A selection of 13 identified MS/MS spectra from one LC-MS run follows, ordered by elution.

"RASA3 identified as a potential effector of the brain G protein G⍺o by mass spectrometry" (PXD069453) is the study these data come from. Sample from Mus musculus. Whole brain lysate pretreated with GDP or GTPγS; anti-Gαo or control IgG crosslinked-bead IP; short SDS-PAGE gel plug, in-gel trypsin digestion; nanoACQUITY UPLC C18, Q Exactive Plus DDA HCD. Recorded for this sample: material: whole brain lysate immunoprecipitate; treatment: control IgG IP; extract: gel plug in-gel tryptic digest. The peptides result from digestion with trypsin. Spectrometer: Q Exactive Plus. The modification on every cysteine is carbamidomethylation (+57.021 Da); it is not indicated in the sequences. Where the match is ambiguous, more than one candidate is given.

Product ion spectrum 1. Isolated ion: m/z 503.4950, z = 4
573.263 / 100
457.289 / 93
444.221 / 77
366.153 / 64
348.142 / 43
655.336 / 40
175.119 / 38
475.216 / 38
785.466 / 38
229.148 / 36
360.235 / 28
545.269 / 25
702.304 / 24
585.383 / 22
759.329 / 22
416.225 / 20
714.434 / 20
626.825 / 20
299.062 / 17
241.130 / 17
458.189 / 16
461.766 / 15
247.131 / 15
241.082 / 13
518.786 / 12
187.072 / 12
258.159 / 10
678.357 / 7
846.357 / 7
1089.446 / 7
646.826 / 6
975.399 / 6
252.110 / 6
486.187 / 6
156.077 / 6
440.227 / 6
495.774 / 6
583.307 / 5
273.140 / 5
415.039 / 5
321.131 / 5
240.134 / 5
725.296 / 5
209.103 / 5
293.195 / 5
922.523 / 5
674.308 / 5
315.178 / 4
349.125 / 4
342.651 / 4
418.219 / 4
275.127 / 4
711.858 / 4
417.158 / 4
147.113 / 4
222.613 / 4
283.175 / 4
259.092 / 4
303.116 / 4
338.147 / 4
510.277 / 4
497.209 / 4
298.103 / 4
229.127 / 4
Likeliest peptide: TRGEEEGSENHAEKPGKR (0.99)
Mods: none | Chemical formula: C80H131N29O32 | Share of listed intensity explained: 71% | Bonds covered: 14 of 17 | From protein: Calmin (Clmn, Q8C5W0) | Position in protein: 600-617 | Precursor neutral mass: 2009.951 Da
Assigned peaks:
175.119 y1
187.072 int. GE
209.103 int. HA
222.613 b4++
229.148 y4++
241.082 int. EE-H2O
241.130 b2-NH3
252.110 int. NH
258.159 b2
259.092 int. EE
283.175 int. KPG
293.195 y5++
315.178 b3
338.147 int. HAE
342.651 b6-H2O++
360.235 y3
416.225 a4
418.219 y11+++
444.221 b4
457.289 y4
461.766 y8++
510.277 y9-NH3++
518.786 y9++
545.269 a5
573.263 b5
583.307 y10++
585.383 y5
626.825 y11++
646.826 y12-NH3++
655.336 y12++
674.308 a6
702.304 b6
759.329 b7
785.466 y7
846.357 b8
922.523 y8
975.399 b9
1089.446 b10

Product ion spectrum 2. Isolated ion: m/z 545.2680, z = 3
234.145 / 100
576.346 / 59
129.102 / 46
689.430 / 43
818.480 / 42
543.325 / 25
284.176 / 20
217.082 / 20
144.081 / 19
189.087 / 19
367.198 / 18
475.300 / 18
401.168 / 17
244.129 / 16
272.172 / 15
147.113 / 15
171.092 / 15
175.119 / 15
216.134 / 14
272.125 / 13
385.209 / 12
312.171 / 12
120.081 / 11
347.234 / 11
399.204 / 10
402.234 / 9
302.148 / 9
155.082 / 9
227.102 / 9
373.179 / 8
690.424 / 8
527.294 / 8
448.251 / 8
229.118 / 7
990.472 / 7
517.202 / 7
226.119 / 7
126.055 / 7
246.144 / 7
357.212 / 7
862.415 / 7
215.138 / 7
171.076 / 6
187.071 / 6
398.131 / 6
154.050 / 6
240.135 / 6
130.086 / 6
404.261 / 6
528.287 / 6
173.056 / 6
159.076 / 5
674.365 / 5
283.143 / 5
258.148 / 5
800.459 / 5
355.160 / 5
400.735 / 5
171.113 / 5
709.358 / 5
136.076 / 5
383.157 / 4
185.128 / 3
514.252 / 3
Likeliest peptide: SEIGEKQDTELQEK (0.90)
Mods: none | Chemical formula: C67H112N18O29 | Share of listed intensity explained: 15% | Bonds covered: 4 of 13 | From protein: Centrosomal protein of 170 kDa (Cep170, Q6A065) | Position in protein: 662-675 | Precursor neutral mass: 1632.782 Da
Assigned peaks:
129.102 y1-H2O
130.086 y1-NH3
147.113 y1
189.087 a2
217.082 b2
258.148 y2-H2O
709.358 y12++
862.415 y7
990.472 y8

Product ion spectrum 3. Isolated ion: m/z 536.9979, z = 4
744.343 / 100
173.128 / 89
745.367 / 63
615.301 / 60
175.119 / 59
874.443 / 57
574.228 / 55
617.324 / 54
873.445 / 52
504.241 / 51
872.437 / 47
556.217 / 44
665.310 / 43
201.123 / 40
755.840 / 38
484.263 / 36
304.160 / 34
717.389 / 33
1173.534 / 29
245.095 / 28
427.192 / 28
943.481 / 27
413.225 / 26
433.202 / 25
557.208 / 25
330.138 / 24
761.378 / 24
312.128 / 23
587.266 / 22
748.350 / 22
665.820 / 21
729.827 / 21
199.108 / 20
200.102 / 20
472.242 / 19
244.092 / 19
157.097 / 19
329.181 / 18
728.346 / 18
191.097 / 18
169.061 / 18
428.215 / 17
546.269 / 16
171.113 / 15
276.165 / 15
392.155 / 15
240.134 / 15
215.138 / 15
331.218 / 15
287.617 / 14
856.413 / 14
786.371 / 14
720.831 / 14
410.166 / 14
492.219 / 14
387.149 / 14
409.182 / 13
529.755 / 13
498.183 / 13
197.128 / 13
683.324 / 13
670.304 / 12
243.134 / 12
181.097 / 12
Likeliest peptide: QGGSPM(ox)IEGVDDAKEMAHTR (0.99)
Mods: oxidation on M6 | Chemical formula: C86H141N27O33S2 | Share of listed intensity explained: 57% | Bonds covered: 15 of 19 | From protein: Unconventional myosin-Va (Myo5a, Q99104) | Position in protein: 290-309 | Precursor neutral mass: 2143.962 Da
Assigned peaks:
157.097 int. GV
169.061 b2-NH3
175.119 y1
215.138 int. IE-CO
243.134 int. IE
245.095 int. PM(ox)
276.165 y2
312.128 b4-H2O
329.181 int. AKE
330.138 b4
387.149 int. GVDD
409.182 b5-H2O
410.166 b5-NH3
413.225 y3
427.192 b5
428.215 y7-NH3++
472.242 y8++
484.263 y4
529.755 y9++
556.217 b6-H2O
557.208 b6-NH3
574.228 b6
587.266 y10++
615.301 y5
665.310 y12++
720.831 y13-H2O++
729.827 y13++
744.343 y6
786.371 y14++
872.437 y7
873.445 y7 M+1
874.443 y7 M+2
943.481 y8
1173.534 y10

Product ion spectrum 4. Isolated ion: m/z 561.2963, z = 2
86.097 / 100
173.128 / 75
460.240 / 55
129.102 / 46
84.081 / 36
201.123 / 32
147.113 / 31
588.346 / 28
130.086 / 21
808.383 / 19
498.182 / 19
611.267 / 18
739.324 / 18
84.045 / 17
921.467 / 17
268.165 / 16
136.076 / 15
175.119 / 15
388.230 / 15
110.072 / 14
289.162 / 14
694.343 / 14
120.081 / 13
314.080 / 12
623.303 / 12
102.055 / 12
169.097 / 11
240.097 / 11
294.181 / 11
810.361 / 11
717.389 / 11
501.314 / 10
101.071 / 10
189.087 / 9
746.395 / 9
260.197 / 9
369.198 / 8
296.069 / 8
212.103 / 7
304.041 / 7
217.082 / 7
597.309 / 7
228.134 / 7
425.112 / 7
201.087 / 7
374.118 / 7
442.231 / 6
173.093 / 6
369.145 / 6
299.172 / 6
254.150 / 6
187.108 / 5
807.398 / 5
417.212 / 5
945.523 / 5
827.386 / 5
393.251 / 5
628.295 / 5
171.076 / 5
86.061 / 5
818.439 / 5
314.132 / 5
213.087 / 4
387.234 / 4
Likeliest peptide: SILNAYPSEK (0.99)
Mods: none | Chemical formula: C50H80N12O17 | Share of listed intensity explained: 57% | Bonds covered: 6 of 9 | From protein: Sacsin (Sacs, Q9JLC8) | Position in protein: 2536-2545 | Precursor neutral mass: 1120.578 Da
Assigned peaks:
84.045 imm E-H2O
84.081 imm K-NH3
86.097 imm L/I
102.055 imm E
129.102 y1-H2O
130.086 y1-NH3
136.076 imm Y
147.113 y1
173.128 a2
189.087 int. SE-CO
201.123 b2
217.082 int. SE
228.134 int. LN
299.172 int. LNA
314.132 int. PSE
442.231 y4-H2O
460.240 y4
623.303 y5
694.343 y6
808.383 y7
921.467 y8

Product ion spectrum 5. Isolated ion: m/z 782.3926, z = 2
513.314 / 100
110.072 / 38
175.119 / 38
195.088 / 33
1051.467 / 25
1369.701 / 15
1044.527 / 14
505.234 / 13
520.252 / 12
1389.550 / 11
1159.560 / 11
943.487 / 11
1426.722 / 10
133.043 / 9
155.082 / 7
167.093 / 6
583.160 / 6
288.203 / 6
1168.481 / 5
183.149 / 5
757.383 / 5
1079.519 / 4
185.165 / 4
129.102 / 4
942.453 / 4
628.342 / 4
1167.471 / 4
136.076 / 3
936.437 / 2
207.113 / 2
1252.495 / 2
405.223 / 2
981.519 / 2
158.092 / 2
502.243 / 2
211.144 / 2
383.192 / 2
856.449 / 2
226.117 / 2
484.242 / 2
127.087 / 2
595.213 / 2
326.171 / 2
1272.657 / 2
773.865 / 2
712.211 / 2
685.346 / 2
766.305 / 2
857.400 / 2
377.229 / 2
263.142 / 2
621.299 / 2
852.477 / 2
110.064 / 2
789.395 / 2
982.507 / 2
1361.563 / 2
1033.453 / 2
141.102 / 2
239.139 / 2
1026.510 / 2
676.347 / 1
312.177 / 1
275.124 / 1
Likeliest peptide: HGPLDTSVEDPQLR (0.99)
Mods: none | Chemical formula: C66H106N20O24 | Share of listed intensity explained: 79% | Bonds covered: 12 of 13 | From protein: Arf-GAP with GTPase, ANK repeat and PH domain-containing protein 2 (Agap2, Q3UHD9) | Position in protein: 1073-1086 | Precursor neutral mass: 1562.771 Da
Assigned peaks:
110.072 imm H
127.087 int. GP-CO
155.082 int. GP
158.092 y1-NH3
167.093 a2
175.119 y1
183.149 int. PL-CO
195.088 b2
211.144 int. PL
226.117 int. PQ
288.203 y2
326.171 int. PLD
377.229 a4
383.192 int. GPLD
405.223 b4
502.243 b5-H2O
513.314 y4
520.252 b5
621.299 b6
628.342 y5
676.347 y12-H2O++
685.346 y12++
757.383 y6
789.395 b8-H2O
856.449 y7
936.437 b9
943.487 y8
1026.510 y9-H2O
1033.453 b10-H2O
1044.527 y9
1051.467 b10
1159.560 y10
1272.657 y11
1369.701 y12
1426.722 y13

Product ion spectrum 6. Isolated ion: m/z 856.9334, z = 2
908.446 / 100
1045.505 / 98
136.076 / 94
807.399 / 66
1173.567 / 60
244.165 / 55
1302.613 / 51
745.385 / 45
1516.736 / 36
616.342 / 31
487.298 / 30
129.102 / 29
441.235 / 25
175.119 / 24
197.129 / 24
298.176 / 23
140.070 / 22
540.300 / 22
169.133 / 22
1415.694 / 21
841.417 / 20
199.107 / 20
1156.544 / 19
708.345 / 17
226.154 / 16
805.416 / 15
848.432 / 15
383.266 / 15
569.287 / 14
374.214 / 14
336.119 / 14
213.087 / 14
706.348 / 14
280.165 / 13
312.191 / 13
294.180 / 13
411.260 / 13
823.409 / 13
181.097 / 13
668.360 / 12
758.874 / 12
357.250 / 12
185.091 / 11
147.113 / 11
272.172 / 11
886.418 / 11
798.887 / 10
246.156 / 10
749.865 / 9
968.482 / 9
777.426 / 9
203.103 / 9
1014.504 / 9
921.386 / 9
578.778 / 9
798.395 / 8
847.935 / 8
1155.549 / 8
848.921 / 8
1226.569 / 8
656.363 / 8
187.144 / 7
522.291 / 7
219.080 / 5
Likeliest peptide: VPTLEQHYEELQAR (0.99)
Mods: none | Chemical formula: C75H117N21O25 | Share of listed intensity explained: 78% | Bonds covered: 13 of 13 | From protein: Spectrin beta chain (Sptbn2, Q68FG2) | Position in protein: 827-840 | Precursor neutral mass: 1711.852 Da
Assigned peaks:
136.076 imm Y
169.133 a2
175.119 y1
181.097 int. PT-H2O
197.129 b2
199.107 int. PT
246.156 y2
280.165 b3-H2O
294.180 int. PTL-H2O
298.176 b3
312.191 int. PTL
374.214 y3
383.266 a4
411.260 b4
441.235 int. PTLE
487.298 y4
522.291 b5-H2O
540.300 b5
578.778 y9-NH3++
616.342 y5
668.360 b6
706.348 int. PTLEQH
708.345 y11++
745.385 y6
749.865 y12-H2O++
758.874 y12++
777.426 a7
798.395 y13-H2O++
798.887 y13-NH3++
805.416 b7
807.399 y13++
847.935 parent-H2O++
848.432 parent-H2O++ M+1
908.446 y7
968.482 b8
1045.505 y8
1155.549 y9-H2O
1156.544 y9-NH3
1173.567 y9
1226.569 b10
1302.613 y10
1415.694 y11
1516.736 y12

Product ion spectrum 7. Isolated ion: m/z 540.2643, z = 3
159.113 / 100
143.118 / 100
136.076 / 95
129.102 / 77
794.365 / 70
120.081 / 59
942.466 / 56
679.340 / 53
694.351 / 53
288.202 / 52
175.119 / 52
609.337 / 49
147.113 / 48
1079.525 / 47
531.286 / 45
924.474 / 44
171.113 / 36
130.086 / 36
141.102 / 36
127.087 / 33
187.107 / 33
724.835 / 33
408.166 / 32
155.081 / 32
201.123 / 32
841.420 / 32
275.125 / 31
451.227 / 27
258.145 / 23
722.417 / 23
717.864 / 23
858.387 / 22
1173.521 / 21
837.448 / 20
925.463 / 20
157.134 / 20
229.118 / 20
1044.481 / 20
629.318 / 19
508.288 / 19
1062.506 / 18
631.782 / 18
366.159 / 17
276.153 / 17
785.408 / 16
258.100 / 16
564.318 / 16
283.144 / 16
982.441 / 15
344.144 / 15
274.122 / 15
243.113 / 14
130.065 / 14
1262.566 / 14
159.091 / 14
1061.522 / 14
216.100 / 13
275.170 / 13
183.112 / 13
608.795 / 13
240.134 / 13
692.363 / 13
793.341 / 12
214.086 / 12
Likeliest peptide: AVSVEAAERDWEEK (0.90)
Mods: none | Chemical formula: C69H107N19O26 | Share of listed intensity explained: 23% | Bonds covered: 5 of 13 | From protein: SRC kinase signaling inhibitor 1 (Srcin1, Q9QWI6) | Position in protein: 972-985 | Precursor neutral mass: 1617.771 Da
Assigned peaks:
129.102 y1-H2O
130.086 y1-NH3
143.118 a2
147.113 y1
159.091 imm W
171.113 b2
240.134 b3-H2O
258.145 b3
276.153 y2
631.782 y10++
724.835 y12++
1044.481 y8-H2O
1262.566 y10

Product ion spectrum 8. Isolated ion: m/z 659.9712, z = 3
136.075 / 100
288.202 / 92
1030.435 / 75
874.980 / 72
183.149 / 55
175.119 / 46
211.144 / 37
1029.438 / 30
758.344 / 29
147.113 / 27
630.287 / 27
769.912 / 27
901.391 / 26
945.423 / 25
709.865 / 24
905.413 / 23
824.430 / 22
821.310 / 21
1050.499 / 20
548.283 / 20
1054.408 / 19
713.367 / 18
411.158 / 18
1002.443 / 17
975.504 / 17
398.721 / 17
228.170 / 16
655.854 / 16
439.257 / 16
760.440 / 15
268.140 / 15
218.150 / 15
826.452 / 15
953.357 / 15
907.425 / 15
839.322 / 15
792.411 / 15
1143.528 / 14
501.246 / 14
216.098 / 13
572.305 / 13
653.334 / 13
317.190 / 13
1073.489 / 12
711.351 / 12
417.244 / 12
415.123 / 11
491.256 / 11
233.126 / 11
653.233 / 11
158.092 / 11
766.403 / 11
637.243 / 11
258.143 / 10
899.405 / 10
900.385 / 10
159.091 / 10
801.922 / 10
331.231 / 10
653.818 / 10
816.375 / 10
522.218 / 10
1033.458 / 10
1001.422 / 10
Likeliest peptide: NELRDSTEQFQEYYR (0.99)
Mods: none | Chemical formula: C85H124N24O31 | Share of listed intensity explained: 23% | Bonds covered: 7 of 14 | From protein: WD repeat-containing protein 47 (Wdr47, Q8CGF6) | Position in protein: 418-432 | Precursor neutral mass: 1976.892 Da
Assigned peaks:
136.075 imm Y
158.092 y1-NH3
175.119 y1
216.098 a2
501.246 y3
630.287 y4
758.344 y5
816.375 b7
905.413 y6
945.423 b8
1073.489 b9

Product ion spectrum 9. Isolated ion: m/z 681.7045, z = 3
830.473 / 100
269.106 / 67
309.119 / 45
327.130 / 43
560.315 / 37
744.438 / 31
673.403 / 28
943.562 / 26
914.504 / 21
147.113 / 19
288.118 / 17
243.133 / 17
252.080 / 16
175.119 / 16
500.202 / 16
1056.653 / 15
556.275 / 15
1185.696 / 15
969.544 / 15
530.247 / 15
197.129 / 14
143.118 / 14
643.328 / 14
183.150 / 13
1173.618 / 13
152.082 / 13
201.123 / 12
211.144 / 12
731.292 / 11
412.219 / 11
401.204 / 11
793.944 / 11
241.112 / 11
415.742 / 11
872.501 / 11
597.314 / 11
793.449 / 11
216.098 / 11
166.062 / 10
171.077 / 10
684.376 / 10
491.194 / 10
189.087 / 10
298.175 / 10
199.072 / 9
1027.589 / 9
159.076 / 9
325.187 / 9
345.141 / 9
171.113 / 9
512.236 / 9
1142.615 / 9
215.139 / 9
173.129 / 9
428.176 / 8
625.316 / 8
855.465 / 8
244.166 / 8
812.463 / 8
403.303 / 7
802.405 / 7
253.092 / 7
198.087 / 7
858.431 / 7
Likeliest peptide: ESQISAEIELLPTNDKKK (0.90)
Mods: none | Chemical formula: C88H151N23O32 | Share of listed intensity explained: 35% | Bonds covered: 8 of 17 | From protein: AP-2 complex subunit mu (Ap2m1, P84091) | Position in protein: 363-380 | Precursor neutral mass: 2042.092 Da
Assigned peaks:
147.113 y1
189.087 a2
199.072 b2-H2O
288.118 int. SAE
327.130 b3-H2O
345.141 b3
401.204 int. ISAE
403.303 y3
415.742 y7++
428.176 int. PTND
556.275 int. PTNDK
793.449 y14++
793.944 y14++ M+1
812.463 y7-H2O
830.473 y7
858.431 b8
943.562 y8
1056.653 y9
1185.696 y10

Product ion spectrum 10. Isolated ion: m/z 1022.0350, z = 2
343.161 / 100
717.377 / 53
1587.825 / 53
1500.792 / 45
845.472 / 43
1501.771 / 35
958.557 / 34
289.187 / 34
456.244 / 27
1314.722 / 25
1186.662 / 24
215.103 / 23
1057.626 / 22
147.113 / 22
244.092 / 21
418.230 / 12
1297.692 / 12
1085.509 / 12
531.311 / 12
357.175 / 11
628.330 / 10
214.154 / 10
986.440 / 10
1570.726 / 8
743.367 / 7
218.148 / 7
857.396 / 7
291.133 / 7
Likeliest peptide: VDQLSGEQEVLKGELEAAK (0.99)
Mods: none | Chemical formula: C87H147N23O33 | Share of listed intensity explained: 89% | Bonds covered: 15 of 18 | From protein: C-Jun-amino-terminal kinase-interacting protein 3 (Mapk8ip3, Q9ESN9) | Position in protein: 449-467 | Precursor neutral mass: 2042.055 Da
Assigned peaks:
147.113 y1
215.103 b2
218.148 y2
244.092 int. DQ
289.187 y3
343.161 b3
357.175 int. DQL
418.230 y4
456.244 b4
531.311 y5
717.377 y7
845.472 y8
857.396 b8
958.557 y9
986.440 b9
1057.626 y10
1085.509 b10
1186.662 y11
1297.692 y12-NH3
1314.722 y12
1500.792 y14
1587.825 y15

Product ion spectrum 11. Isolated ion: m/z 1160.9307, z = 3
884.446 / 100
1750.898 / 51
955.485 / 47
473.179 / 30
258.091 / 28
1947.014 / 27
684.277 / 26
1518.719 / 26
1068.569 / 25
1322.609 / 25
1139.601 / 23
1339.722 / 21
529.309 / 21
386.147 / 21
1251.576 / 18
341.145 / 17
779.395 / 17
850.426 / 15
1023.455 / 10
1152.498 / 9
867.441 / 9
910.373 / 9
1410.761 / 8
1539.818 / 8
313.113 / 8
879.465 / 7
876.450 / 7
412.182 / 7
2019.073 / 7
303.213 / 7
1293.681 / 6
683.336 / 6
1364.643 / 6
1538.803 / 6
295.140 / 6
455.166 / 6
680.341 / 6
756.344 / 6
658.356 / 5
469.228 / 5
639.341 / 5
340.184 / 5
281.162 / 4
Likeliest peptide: VLPCQSPNPELEVAPVPDQASLALAPEEPERK (0.90)
Mods: only the fixed ones | Chemical formula: C152H246N40O51S | Share of listed intensity explained: 71% | Bonds covered: 13 of 31 | From protein: Period circadian protein homolog 1 (Per1, O35973) | Position in protein: 587-618 | Precursor neutral mass: 3479.770 Da
Assigned peaks:
258.091 int. PC
303.213 y2
340.184 int. PEL
341.145 int. NPE
386.147 int. PCQ
412.182 int. PDQA
469.228 int. PELE
473.179 int. PCQS
529.309 y4
658.356 y5
684.277 int. PCQSPN
867.441 y16-NH3++
884.446 y7
955.485 y8
1068.569 y9
1139.601 y10
1339.722 y12
1364.643 b12
1410.761 y13
1538.803 y14
1539.818 y14 M+1
1750.898 y16
1947.014 y18

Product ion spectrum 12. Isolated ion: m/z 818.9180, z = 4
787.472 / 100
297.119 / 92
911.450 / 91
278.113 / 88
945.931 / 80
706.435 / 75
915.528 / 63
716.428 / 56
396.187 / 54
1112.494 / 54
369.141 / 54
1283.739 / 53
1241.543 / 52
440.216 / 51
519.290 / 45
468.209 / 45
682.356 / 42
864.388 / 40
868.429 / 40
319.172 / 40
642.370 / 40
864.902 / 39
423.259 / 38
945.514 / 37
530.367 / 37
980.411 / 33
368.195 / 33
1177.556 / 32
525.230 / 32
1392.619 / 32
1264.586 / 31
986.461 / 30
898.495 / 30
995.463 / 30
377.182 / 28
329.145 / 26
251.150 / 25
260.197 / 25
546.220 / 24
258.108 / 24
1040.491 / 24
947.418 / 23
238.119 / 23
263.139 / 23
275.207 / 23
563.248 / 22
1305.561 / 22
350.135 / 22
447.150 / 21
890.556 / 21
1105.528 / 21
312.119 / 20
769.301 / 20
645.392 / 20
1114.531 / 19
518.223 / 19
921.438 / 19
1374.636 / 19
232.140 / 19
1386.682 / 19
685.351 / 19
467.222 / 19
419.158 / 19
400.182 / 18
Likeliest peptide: QAEGVLSSQEYVLSHTEMPGTLQAADAAIKK (0.90)
Mods: none | Chemical formula: C141H230N38O49S | Share of listed intensity explained: 31% | Bonds covered: 9 of 30 | From protein: Spectrin beta chain (Sptbn2, Q68FG2) | Position in protein: 1183-1213 | Precursor neutral mass: 3271.643 Da
Assigned peaks:
258.108 int. AEG
275.207 y2
312.119 b3-NH3
329.145 b3
369.141 b4-NH3
467.222 b5-H2O
468.209 b5-NH3
530.367 y5
642.370 y13++
645.392 y6
685.351 b7
716.428 y7
787.472 y8
898.495 y9-NH3
915.528 y9
921.438 b17-NH3++
986.461 b18-H2O++
995.463 b18++
1283.739 y13
1386.682 b13-H2O
Likely also present: GEYNVYSTFQSHEPEFDYLK [z=3] - y2 260.197, b3 350.135, y3 423.259, b5 563.248, y7 911.450, y8 1040.491, y9 1177.556, y10 1264.586

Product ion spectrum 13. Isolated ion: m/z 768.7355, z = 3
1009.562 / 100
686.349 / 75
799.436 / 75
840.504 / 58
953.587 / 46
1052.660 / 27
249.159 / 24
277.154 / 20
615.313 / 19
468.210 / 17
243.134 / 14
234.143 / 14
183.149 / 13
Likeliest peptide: LYGFLQSGDSLNPLLASFFSK (0.90)
Mods: none | Chemical formula: C109H162N24O31 | Share of listed intensity explained: 65% | Bonds covered: 6 of 20 | From protein: Serine/threonine-protein phosphatase 6 regulatory subunit 1 (Ppp6r1, Q7TSI3) | Position in protein: 106-126 | Precursor neutral mass: 2303.185 Da
Assigned peaks:
234.143 y2
249.159 a2
277.154 b2
615.313 y5
686.349 y6
799.436 y7
1009.562 y9